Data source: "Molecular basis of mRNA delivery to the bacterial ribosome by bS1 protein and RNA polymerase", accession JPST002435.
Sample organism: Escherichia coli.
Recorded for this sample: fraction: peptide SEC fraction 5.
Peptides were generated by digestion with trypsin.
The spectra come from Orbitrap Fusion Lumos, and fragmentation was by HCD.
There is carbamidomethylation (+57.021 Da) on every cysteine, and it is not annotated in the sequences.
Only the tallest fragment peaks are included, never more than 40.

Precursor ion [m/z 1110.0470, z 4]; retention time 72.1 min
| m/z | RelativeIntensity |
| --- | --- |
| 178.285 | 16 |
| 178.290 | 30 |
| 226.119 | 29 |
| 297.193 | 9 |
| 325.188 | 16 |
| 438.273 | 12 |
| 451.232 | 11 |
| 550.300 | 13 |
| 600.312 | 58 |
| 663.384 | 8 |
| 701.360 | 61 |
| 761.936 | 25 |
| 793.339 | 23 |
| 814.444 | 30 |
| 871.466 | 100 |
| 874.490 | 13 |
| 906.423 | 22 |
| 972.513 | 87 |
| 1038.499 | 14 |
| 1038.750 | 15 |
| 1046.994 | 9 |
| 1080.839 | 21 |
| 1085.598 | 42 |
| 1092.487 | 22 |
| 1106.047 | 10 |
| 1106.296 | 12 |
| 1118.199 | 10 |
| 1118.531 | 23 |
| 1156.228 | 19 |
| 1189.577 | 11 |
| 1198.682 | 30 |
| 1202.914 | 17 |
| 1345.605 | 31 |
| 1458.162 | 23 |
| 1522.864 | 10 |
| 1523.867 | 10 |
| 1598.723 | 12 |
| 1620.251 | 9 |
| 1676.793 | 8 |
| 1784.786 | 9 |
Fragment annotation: y5 at 600.312, y6 at 701.360, y7 at 814.444, y8 at 871.466, y9 at 972.513, y10 at 1085.598, y11 at 1198.682, y15 at 1522.864, y15++ at 761.936, y17++ at 874.490, b7 at 793.339, b8 at 906.423, b10 at 1092.487, b23++ at 1345.605, b25++ at 1458.162, b29++ at 1620.251, b30++ at 1676.793, internal PQ at 226.119, internal KPA at 297.193, internal PGAV at 325.188, internal PGAVL at 438.273, internal PQPGA at 451.232, internal PQPGAV at 550.300, y15 13C at 1523.867
Sequence: TDSEFNVIGEPEVFYCKPADDYLPQPGAVLITGITPQEAR, high
PTMs: only the fixed ones
Molecular formula: C199H302N48O65S
Calculated mass: 4436.1522 Da
Error: +1.5 ppm
Bonds covered: 12 of 39
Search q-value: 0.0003
Source protein: Exodeoxyribonuclease I (sbcB, P04995)
Protein positions: 36-75
Species: Escherichia coli